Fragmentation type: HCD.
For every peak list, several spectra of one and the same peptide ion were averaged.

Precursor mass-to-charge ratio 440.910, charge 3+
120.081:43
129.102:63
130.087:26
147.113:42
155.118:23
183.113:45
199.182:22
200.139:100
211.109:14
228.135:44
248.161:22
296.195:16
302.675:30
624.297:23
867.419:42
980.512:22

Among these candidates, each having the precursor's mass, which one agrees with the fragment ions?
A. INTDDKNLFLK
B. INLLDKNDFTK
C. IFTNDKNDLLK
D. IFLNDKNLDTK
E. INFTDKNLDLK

B, that is, INLLDKNDFTK.

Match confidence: confident
Assignments:
ion	m/z
imm. F	120.081
y1-H2O	129.102
y1-NH3	130.087
y1	147.113
a2	200.139
b2-NH3	211.109
b2	228.135
y2	248.161
y5	624.297
y7	867.419
y8	980.512